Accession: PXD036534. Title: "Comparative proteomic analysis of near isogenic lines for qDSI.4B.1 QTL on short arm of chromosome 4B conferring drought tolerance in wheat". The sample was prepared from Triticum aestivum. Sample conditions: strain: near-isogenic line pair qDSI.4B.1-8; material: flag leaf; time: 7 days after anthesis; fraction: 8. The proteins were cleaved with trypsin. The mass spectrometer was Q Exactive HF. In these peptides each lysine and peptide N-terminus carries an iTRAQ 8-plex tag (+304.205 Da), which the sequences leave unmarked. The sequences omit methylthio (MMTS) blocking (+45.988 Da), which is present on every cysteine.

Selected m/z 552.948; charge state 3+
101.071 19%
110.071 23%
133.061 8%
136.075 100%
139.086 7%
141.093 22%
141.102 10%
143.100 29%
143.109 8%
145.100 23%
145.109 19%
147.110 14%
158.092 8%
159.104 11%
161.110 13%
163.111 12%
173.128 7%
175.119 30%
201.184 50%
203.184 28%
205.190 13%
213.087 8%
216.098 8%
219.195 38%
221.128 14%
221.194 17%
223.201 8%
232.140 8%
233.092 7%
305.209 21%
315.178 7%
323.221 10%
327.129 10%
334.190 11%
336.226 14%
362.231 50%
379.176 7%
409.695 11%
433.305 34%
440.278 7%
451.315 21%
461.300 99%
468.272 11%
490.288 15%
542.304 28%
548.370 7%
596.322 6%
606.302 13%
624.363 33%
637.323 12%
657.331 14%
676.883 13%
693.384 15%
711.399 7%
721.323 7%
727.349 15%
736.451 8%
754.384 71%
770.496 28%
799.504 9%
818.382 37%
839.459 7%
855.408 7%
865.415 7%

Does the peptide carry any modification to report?
Yes, the peptide bears oxidation on M10.

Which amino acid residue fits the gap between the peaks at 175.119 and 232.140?
The observed gap, 57.021, agrees with the residue mass of glycine (G), 57.021.

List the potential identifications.
1) GVYSQPDNIM(ox)GR, probability 99%

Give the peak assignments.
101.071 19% [immonium Q]
110.071 23% [?]
133.061 8% [?]
136.075 100% [immonium Y]
139.086 7% [?]
141.093 22% [?]
141.102 10% [?]
143.100 29% [?]
143.109 8% [?]
145.100 23% [?]
145.109 19% [?]
147.110 14% [?]
158.092 8% [y1-17]
159.104 11% [?]
161.110 13% [?]
163.111 12% [?]
173.128 7% [?]
175.119 30% [y1]
201.184 50% [?]
203.184 28% [?]
205.190 13% [?]
213.087 8% [?]
216.098 8% [?]
219.195 38% [?]
221.128 14% [?]
221.194 17% [?]
223.201 8% [?]
232.140 8% [y2]
233.092 7% [?]
305.209 21% [?]
315.178 7% [y3-64]
323.221 10% [?]
327.129 10% [int PDN]
334.190 11% [?]
336.226 14% [?]
362.231 50% [b1]
379.176 7% [y3]
409.695 11% [y7^2]
433.305 34% [a2]
440.278 7% [?]
451.315 21% [?]
461.300 99% [b2]
468.272 11% [?]
490.288 15% [?]
542.304 28% [y5-64]
548.370 7% [?]
596.322 6% [?]
606.302 13% [y5]
624.363 33% [b3]
637.323 12% [?]
657.331 14% [y6-64]
676.883 13% [?]
693.384 15% [b4-18]
711.399 7% [b4]
721.323 7% [y6]
727.349 15% [?]
736.451 8% [?]
754.384 71% [y7-64]
770.496 28% [?]
799.504 9% [?]
818.382 37% [y7]
839.459 7% [b5]
855.408 7% [?]
865.415 7% [?]

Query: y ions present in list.
y1, y2, y3, y5, y6 and y7.

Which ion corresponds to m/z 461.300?
m/z 461.300 is due to b2, that is, the first 2 residues (GV), charge 1+.